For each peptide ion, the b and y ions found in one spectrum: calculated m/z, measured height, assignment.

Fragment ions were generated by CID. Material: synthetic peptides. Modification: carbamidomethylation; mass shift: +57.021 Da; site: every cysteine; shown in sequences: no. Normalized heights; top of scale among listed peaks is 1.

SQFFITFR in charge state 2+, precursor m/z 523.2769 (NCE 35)
216.098; 0.36 (b2) | 322.187; 0.06 (y2) | 363.166; 0.19 (b3)
415.732; 0.02 (y6 2+) | 423.235; 0.22 (y3) | 479.761; 0.01 (y7 2+)
510.235; 0.10 (b4) | 536.319; 0.20 (y4) | 623.319; 0.10 (b5)
683.388; 0.40 (y5) | 724.366; 0.03 (b6) | 830.456; 1.00 (y6)

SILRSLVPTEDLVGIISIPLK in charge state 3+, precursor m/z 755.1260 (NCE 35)
357.250; 0.21 (y3) | 470.334; 0.48 (y4) | 557.366; 0.15 (y5)
606.335; 0.03 (b11 2+) | 648.892; 0.03 (y12 2+) | 662.877; 0.18 (b12 2+)
670.450; 0.17 (y6) | 699.416; 0.02 (y13 2+) | 712.411; 0.18 (b13 2+)
740.922; 0.08 (b14 2+) | 747.943; 0.01 (y14 2+) | 769.493; 0.12 (b7)
783.534; 0.11 (y7) | 797.464; 0.25 (b15 2+) | 840.555; 0.33 (y8)
854.006; 0.24 (b16 2+) | 897.535; 1.00 (y17 2+) | 939.624; 0.10 (y9)
954.064; 0.41 (b18 2+) | 1002.591; 0.02 (b19 2+) | 1032.127; 0.01 (y19 2+)
1052.708; 0.01 (y10) | 1059.133; 0.09 (b20 2+) | 1096.636; 0.01 (b10)
1211.663; 0.01 (b11) | 1324.747; 0.01 (b12)

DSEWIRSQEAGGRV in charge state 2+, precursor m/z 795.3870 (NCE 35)
332.109; 0.01 (b3) | 388.230; 0.02 (y4) | 459.267; 0.15 (y5)
518.188; 0.03 (b4) | 588.310; 0.03 (y6) | 630.286; 0.30 (b11 2+)
631.272; 0.03 (b5) | 694.357; 0.02 (y12 2+) | 716.369; 0.04 (y7)
736.847; 0.19 (b13 2+) | 737.873; 1.00 (y13 2+) | 787.373; 0.08 (b6)
803.401; 0.08 (y8) | 1002.464; 0.03 (b8) | 1131.506; 0.19 (b9)
1202.544; 0.03 (b10) | 1259.565; 0.02 (b11) | 1316.587; 0.02 (b12)

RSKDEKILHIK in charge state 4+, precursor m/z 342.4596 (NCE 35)
147.113; 0.21 (y1) | 199.132; 0.24 (y3 2+) | 208.479; 0.07 (y5 3+)
244.140; 0.93 (b2) | 248.805; 0.03 (b6 3+) | 251.178; 0.21 (y6 3+)
255.674; 0.14 (y4 2+) | 260.197; 0.28 (y2) | 286.500; 0.07 (b7 3+)
294.192; 0.66 (y7 3+) | 308.656; 0.07 (b5 2+) | 312.216; 0.28 (y5 2+)
324.194; 0.41 (b8 3+) | 332.534; 0.45 (y8 3+) | 369.880; 1.00 (b9 3+)
372.235; 0.45 (b3) | 376.263; 0.21 (y6 2+) | 397.256; 0.41 (y3)
404.243; 0.14 (y10 3+) | 407.575; 0.45 (b10 3+) | 429.246; 0.28 (b7 2+)
440.784; 0.24 (y7 2+) | 485.788; 0.14 (b8 2+) | 487.262; 0.86 (b4)
498.298; 0.24 (y8 2+) | 510.340; 0.21 (y4) | 554.317; 0.48 (b9 2+)
605.861; 0.03 (y10 2+) | 616.305; 0.03 (b5) | 623.424; 0.10 (y5)

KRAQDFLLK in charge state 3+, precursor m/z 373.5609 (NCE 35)
130.602; 0.40 (y2 2+) | 147.113; 0.72 (y1) | 242.653; 0.12 (b4 2+)
260.197; 0.48 (y2) | 300.167; 0.28 (b5 2+) | 356.240; 0.28 (b3)
373.281; 0.16 (y3) | 417.740; 0.12 (y7 2+) | 430.243; 0.36 (b7 2+)
484.299; 0.04 (b4) | 486.785; 1.00 (b8 2+) | 495.790; 0.72 (y8 2+)
520.349; 0.64 (y4) | 599.326; 0.04 (b5) | 635.376; 0.32 (y5)
859.478; 0.08 (b7)